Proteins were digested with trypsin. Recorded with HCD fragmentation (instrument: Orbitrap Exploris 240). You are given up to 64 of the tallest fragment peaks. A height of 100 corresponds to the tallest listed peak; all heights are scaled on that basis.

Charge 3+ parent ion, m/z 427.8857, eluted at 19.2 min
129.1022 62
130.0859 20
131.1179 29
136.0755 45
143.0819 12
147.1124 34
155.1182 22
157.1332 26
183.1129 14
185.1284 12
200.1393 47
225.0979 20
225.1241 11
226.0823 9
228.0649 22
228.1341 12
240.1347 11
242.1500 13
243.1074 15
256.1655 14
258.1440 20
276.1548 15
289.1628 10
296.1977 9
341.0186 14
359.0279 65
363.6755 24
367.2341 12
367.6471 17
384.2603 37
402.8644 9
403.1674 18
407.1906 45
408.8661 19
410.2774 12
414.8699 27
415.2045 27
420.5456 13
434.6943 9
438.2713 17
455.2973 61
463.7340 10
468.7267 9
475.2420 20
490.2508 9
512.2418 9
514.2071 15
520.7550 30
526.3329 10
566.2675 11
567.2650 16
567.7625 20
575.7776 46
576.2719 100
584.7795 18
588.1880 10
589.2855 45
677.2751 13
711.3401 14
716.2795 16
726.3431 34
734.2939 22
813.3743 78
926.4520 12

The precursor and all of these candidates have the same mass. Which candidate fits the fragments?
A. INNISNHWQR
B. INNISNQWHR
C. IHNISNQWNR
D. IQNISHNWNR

D, that is, IQNISHNWNR. Ion matches (b and y): 2 for A, 2 for B, 3 for C and 12 for D.

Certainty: almost certain
Fragment annotation:
289.16	y2
475.24	y3
589.29	y4
726.34	y5
363.68	y5 2+
813.37	y6
407.19	y6 2+
926.45	y7
463.73	y7 2+
520.76	y8 2+
584.78	y9 2+
242.15	b2
512.24	y8-NH3 2+
575.78	y9-H2O 2+
576.27	y9-NH3 2+
225.12	b2-NH3